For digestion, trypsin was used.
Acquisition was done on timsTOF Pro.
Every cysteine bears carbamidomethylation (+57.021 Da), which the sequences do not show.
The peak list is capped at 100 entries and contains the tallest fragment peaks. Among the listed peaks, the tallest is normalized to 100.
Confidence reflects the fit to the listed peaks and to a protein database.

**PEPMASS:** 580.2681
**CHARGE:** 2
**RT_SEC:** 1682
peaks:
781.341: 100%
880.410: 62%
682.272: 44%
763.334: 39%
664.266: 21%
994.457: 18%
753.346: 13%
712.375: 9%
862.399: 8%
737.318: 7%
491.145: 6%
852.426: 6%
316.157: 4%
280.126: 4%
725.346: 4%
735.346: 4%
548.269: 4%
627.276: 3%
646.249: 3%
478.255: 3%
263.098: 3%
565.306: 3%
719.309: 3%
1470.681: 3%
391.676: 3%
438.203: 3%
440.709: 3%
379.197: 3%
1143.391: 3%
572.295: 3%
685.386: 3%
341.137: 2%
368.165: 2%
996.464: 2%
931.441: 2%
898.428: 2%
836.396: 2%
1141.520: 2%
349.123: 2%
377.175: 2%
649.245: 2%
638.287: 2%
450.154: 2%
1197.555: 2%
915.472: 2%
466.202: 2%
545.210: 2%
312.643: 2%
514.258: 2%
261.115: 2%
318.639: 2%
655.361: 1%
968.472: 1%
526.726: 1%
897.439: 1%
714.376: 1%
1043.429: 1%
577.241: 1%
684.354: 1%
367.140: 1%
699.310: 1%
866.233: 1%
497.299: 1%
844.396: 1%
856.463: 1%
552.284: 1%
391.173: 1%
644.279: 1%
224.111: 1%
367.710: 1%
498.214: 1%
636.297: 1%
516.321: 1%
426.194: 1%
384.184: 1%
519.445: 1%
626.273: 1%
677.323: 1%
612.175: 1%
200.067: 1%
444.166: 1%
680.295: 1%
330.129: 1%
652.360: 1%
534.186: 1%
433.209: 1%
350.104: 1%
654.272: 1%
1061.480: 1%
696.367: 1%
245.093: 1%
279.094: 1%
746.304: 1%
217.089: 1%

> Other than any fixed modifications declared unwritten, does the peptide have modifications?
No reportable modification.

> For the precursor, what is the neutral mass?
Subtract 1.00728 from the m/z and multiply the result by 2: 1158.522 Da.

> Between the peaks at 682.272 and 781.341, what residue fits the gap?
That is a gap of 99.069, so it matches valine (V) (residue mass 99.068).

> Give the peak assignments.
280.126 y2+, 379.197 y3+, 478.255 y4+, 367.140 b3+, 466.202 b4+, 682.272 b6+, 781.341 b7+, 391.173 b7++, 880.410 b8+, 440.709 b8++, 994.457 b9+, 263.098 y2-NH3+, 677.323 y6-NH3+, 349.123 b3-H2O+, 350.104 b3-NH3+, 664.266 b6-H2O+, 763.334 b7-H2O+, 862.399 b8-H2O+, 224.111 a2+, 753.346 a7+, 330.129 int(DVD)

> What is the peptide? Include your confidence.
HNDVDTVVNF [very strong, 99%]

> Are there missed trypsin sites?
There are none.

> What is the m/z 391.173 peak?
m/z 391.173 is b7++: the first 7 residues (HNDVDTV), charge 2+.